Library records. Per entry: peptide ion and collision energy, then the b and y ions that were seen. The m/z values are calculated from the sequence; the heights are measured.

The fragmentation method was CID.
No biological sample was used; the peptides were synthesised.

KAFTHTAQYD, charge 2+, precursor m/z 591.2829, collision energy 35
200.139 4 b2
297.108 19 y2
347.208 2 b3
425.167 7 y3
443.233 25 b8++
448.255 3 b4
496.204 2 y4
524.764 100 b9++
585.314 8 b5
686.362 7 b6
734.310 6 y6
757.399 15 b7
835.358 5 y7
885.458 30 b8
982.427 7 y8
1053.464 7 y9

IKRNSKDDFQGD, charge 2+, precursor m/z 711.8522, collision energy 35
319.125 4 y3
398.287 7 b3
456.191 1 y8++
466.193 17 y4
479.259 1 b8++
512.330 7 b4
513.212 4 y9++
552.793 9 b9++
581.220 13 y5
591.263 16 y10++
599.362 21 b5
616.823 100 b10++
645.333 55 b11++
655.310 5 y11++
696.247 3 y6
727.457 36 b6
824.342 9 y7
842.484 50 b7
911.374 2 y8
957.511 63 b8
1025.417 3 y9
1104.580 18 b9
1181.518 3 y10

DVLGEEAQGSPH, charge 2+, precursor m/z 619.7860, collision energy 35
215.103 10 b2
253.130 13 y2
298.643 2 y6++
328.187 11 b3
340.162 16 y3
385.208 5 b4
397.183 29 y4
427.686 1 y8++
456.196 2 y9++
512.738 100 y10++
514.251 13 b5
525.242 14 y5
562.273 8 y11++
596.279 21 y6
643.293 10 b6
714.330 15 b7
725.321 27 y7
842.389 30 b8
854.364 11 y8
899.411 26 b9
911.385 50 y9
986.443 21 b10
1024.469 11 y10
1083.495 2 b11

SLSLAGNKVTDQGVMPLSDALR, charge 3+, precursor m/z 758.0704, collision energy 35
288.203 2 y2
359.240 2 y3
386.222 12 y7++
451.742 16 y8++
472.277 3 b5
474.267 4 y4
501.276 3 y9++
529.298 3 b6
543.793 1 b11++
561.299 8 y5
593.816 4 y11++
607.822 9 b12++
636.333 19 b13++
643.341 4 b7
651.330 8 y12++
674.383 5 y6
685.867 76 b14++
701.853 8 y13++
751.388 2 y14++
771.436 100 y7
799.914 2 b16++
815.435 4 y15++
856.456 6 b17++
870.504 8 b9
872.457 3 y16++
899.972 6 b18++
900.967 14 y17++
902.476 64 y8
936.486 12 y18++
957.485 2 b19++
971.552 5 b10
993.028 6 y19++
1001.545 9 y9
1036.544 14 y20++
1049.546 5 b21++
1058.566 9 y10
1086.579 3 b11
1214.638 3 b12
1271.659 2 b13
1370.727 8 b14
1501.768 6 y14